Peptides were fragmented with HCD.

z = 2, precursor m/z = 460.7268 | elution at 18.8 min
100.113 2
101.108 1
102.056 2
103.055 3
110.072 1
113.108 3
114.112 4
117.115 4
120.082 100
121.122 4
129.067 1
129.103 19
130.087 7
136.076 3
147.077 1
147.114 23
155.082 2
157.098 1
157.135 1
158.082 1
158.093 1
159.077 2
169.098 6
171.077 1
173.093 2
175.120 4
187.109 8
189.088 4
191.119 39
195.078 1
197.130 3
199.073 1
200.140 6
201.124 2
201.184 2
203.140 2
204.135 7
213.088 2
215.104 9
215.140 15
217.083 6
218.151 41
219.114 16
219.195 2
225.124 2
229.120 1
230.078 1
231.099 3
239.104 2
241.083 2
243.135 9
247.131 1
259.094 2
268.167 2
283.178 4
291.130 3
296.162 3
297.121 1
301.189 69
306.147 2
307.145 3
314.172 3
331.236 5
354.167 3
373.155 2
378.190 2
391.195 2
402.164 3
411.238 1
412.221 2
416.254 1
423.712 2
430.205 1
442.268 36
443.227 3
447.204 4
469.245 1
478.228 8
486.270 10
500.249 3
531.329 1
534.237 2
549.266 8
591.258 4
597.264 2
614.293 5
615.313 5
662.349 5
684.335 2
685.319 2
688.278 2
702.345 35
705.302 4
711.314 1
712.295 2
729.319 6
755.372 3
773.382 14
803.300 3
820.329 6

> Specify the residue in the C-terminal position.
The residue is lysine (K).

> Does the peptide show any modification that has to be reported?
No.

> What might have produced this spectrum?
FASEGQPGK 99%

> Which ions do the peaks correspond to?
y1 (147.114), y2 (204.135), y3 (301.189), y5 (486.270), y6 (615.313), y7 (702.345), y8 (773.382), b2 (219.114), b3 (306.147), y1-H2O (129.103), y1-NH3 (130.087), y2-NH3 (187.109), y3-H2O (283.178), y4-H2O (411.238), y4-NH3 (412.221), y5-NH3 (469.245), y7-H2O (684.335), y7-NH3 (685.319), y8-H2O (755.372), y8-H2O^2 (378.190), a2 (191.119), internal-PG (155.082), internal-AS (159.077), internal-SE-CO (189.088), internal-SE-H2O (199.073), internal-SE (217.083), internal-SEGQ (402.164), Imm-K (101.108), Imm-E (102.056), Imm-F (120.082)

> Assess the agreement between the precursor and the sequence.
Theoretical m/z = 460.7272, thus error = -1.0 ppm.

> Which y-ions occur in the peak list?
y1, y2, y3, y5, y6, y7 and y8.

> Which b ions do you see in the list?
b2 and b3.

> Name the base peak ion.
m/z 120.082 represents Imm-F, namely the immonium ion of phenylalanine.